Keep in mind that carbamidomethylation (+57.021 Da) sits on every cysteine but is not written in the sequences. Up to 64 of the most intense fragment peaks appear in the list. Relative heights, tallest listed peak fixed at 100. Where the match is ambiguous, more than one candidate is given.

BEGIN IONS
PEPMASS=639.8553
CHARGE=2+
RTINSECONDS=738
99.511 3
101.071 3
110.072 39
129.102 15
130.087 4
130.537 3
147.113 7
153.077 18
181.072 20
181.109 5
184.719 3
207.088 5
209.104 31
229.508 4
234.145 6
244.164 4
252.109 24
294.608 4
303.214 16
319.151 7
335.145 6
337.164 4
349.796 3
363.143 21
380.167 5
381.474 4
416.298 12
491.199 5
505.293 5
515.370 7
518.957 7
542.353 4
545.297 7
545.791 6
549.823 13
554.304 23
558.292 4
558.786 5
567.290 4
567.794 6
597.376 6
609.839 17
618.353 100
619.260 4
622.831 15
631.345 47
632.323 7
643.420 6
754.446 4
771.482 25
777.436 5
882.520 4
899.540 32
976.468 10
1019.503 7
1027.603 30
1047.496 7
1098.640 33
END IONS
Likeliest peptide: (carb)-HAQQQQVIRK (0.99)
Chemical formula: C53H91N21O16
Explained intensity: 54%
Protein: Heat shock factor protein 2 (HSF2, Q03933)
Residues: 168-177
Observed mass: 1277.696 Da
Fragment assignments: 101.071 immonium Q, 110.072 immonium H, 129.102 y_1-H2O, 130.087 y_1-NH3, 147.113 y_1, 153.077 a_1, 181.072 b_1, 252.109 b_2, 303.214 y_2, 363.143 b_3-NH3, 380.167 b_3, 416.298 y_3, 491.199 b_4-NH3, 515.370 y_4, 549.823 y_9(2+), 558.292 b_9-NH3(2+), 619.260 b_5-NH3, 631.345 p-NH3(2+), 643.420 y_5, 771.482 y_6, 882.520 y_7-NH3, 899.540 y_7, 1027.603 y_8, 1098.640 y_9

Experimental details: The origin of the sample is Homo sapiens. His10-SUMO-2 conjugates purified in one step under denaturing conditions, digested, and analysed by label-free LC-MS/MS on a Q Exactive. Peptides were produced with trypsin as the protease. Fragmented using HCD.